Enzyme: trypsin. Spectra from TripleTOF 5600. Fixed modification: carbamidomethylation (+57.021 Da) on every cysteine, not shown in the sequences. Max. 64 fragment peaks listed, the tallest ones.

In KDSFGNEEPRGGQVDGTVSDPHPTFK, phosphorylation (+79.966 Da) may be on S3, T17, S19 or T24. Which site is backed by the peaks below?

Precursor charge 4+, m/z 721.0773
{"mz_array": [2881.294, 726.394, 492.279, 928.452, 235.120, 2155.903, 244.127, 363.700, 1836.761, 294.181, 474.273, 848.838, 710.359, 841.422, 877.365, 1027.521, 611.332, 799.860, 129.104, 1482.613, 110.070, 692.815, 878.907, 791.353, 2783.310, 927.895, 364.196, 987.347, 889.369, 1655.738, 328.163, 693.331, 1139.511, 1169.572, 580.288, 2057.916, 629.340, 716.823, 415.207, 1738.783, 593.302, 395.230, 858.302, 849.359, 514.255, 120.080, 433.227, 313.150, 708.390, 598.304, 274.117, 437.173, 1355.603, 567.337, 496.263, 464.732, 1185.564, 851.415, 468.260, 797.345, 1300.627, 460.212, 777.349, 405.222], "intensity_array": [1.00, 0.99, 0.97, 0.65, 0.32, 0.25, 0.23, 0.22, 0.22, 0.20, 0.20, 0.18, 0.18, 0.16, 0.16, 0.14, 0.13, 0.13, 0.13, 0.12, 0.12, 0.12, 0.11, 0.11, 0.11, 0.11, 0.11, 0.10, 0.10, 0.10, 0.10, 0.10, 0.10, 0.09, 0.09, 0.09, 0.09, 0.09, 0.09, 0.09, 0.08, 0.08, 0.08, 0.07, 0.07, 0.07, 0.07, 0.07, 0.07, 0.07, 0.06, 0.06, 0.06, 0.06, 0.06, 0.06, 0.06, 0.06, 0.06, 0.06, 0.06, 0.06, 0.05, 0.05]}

b15++ at 848.838, b16++ at 877.365 and b13 at 1482.613 will fit S3 but will not fit T17. ion(s): b15++ at 848.838, b16++ at 877.365 and y8 at 928.452 | fits: S3 | does not fit: S19. It is S3, and not T24, that fits y4 at 492.279, y6 at 726.394 and y8 at 928.452. site: S3 | peptide: KDS[Phospho]FGNEEPRGGQVDGTVSDPHPTFK.

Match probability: 99%
Explained peaks:
mz,ion
2881.294,p
726.394,y6
492.279,y4
928.452,y8
235.120,internal PH
2155.903,b20
244.127,b2
363.700,y6++
1836.761,b17-H2O
294.181,y2
474.273,y4-H2O
848.838,b15++
841.422,y7
877.365,b16++
1027.521,y9
611.332,y5-H2O
799.860,b15-H3PO4++
129.104,y1-H2O
1482.613,b13
110.070,immonium H
692.815,b13-H3PO4++
878.907,b17-H3PO4++
791.353,b14++
927.895,b17++
987.347,b8
889.369,b8-H3PO4
1655.738,b16-H3PO4
580.288,internal PHPTF
2057.916,b20-H3PO4
629.340,y5
716.823,p-NH3++++
593.302,y11++
395.230,y3
858.302,b7
514.255,y9++
120.080,immonium F
313.150,b3-H3PO4
708.390,y6-H2O
496.263,internal PRGGQ
464.732,y8++
797.345,b22+++
1300.627,y12
460.212,b4-H3PO4